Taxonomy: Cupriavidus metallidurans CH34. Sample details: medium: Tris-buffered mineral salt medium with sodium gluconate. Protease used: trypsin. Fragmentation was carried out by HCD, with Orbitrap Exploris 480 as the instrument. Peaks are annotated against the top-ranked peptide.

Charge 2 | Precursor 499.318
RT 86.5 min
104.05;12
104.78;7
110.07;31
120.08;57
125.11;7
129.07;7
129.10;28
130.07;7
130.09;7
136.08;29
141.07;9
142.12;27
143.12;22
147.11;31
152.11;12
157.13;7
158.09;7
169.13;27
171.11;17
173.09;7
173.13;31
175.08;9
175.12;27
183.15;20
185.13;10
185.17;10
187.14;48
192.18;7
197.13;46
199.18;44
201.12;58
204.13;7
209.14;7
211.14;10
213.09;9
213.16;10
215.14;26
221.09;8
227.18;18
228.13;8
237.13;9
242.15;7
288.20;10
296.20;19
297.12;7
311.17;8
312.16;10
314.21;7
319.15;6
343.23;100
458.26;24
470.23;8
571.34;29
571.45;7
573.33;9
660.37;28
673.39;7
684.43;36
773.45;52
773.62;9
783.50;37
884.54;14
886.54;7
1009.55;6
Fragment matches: 147.11 y1, 343.23 y3, 458.26 y4, 571.34 y5, 684.43 y6, 783.50 y7, 884.54 y8, 215.14 b2, 314.21 b3, 129.10 y1-H2O, 130.09 y1-NH3, 197.13 b2-H2O, 296.20 b3-H2O, 187.14 a2, 312.16 int(DPV)
Possible identities:
  LTVLIDPVK	secure, 99%
PTMs: none | Explained intensity: 38% | Order not fixed by the main ion series: P7-V8